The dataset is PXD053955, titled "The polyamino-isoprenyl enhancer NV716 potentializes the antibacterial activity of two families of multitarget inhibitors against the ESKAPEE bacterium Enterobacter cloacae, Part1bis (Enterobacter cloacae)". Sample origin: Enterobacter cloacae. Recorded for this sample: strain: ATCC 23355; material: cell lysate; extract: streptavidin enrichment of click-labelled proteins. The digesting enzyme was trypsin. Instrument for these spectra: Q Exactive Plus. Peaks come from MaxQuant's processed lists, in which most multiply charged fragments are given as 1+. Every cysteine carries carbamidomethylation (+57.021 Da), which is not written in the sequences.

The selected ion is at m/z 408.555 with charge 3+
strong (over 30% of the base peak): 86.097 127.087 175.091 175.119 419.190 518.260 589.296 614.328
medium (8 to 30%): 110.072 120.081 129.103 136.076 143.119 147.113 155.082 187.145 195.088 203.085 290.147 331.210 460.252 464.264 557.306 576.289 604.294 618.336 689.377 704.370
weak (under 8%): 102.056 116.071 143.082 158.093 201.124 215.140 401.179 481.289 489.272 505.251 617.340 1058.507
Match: IGHGVK(+43.01)AVEDR, probable
PTMs: carbamylation on K6
Organism: Enterobacter cloacae
Residues whose order the peaks leave open: I1-V5
Peak assignments: {"86.097": "immonium L/I", "419.190": "y3", "175.119": "y1", "518.260": "y4", "589.296": "y5", "110.072": "immonium H", "290.147": "y2", "689.377": "b7-NH3", "618.336": "b6-NH3", "143.119": "a2", "195.088": "int. GH", "464.264": "b5", "401.179": "y3-H2O", "158.093": "y1-NH3", "102.056": "immonium E"}